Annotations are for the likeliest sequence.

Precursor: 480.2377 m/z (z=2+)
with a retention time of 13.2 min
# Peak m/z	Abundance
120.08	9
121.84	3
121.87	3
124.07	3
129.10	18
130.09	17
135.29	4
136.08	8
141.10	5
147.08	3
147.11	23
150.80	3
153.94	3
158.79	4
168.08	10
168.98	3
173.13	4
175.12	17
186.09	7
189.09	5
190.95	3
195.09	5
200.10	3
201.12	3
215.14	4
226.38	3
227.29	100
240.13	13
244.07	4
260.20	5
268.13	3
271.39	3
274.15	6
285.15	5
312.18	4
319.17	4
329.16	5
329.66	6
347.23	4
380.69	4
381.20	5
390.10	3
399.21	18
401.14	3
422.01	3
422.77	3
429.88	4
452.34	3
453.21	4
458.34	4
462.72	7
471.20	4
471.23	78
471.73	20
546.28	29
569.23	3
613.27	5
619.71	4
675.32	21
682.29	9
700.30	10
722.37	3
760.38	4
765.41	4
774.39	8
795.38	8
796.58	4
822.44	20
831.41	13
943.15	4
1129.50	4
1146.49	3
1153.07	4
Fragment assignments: 120.08 -> imm(F) | 168.08 -> b2-H2O | 175.12 -> y1 | 186.09 -> b2 | 268.13 -> b3-NH3 | 285.15 -> b3 | 312.18 -> y2 | 329.16 -> y5-H2O++ | 381.20 -> y3-H2O | 399.21 -> y3 | 471.23 -> prec-H2O++ | 471.73 -> prec-NH3++ | 546.28 -> y4 | 675.32 -> y5 | 774.39 -> y6 | 831.41 -> y7
Top hit: QGVEFSHR
Reliability: secure
Formula: C41H62N14O13; Mass error: -1.3 ppm; Bonds covered: 7 of 7; Cleavage: one end was not made by the enzyme; Residues whose order the peaks leave open: none

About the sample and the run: This one is from Homo sapiens. The proteins had been digested by trypsin. How were the spectra acquired? On Orbitrap Exploris 480, using HCD.